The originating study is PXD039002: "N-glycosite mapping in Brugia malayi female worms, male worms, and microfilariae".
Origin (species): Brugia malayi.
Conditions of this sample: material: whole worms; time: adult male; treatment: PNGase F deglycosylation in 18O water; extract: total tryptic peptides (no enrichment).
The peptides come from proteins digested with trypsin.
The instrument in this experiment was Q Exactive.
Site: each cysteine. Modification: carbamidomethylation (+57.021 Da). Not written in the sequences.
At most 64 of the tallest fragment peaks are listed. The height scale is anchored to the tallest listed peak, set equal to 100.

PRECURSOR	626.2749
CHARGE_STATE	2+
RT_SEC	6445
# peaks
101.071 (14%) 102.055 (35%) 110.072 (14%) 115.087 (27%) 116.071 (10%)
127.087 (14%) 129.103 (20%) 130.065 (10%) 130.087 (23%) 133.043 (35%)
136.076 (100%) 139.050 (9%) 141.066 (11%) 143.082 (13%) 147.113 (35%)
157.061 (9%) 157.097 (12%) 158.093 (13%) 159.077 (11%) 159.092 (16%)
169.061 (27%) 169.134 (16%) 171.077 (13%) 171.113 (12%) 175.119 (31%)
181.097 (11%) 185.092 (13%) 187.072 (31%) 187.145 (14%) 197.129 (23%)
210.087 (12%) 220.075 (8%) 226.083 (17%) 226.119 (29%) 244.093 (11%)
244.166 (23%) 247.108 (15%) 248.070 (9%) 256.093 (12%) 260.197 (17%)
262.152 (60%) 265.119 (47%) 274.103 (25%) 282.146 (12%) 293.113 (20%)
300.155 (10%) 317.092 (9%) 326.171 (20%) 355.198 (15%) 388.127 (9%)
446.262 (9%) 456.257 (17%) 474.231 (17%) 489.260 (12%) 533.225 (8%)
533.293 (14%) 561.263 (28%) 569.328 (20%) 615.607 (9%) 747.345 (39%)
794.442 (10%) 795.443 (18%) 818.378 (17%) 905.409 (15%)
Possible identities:
1) VSCSAWSPDSR	near certain, 99%
Modifications: only the fixed ones; Molecular formula: C51H78N16O19S; Precursor mass error: +0.2 ppm; Matched intensity: 23%; Order not fixed by the main ion series: V1-S2, P8-D9
Explained peaks:
- y1, 175.119
- y2, 262.152
- y4, 474.231
- y5, 561.263
- y6, 747.345
- y7, 818.378
- y8, 905.409
- y9^2, 533.225
- y1-NH3, 158.093
- imm(C(cam)), 133.043
- imm(W), 159.092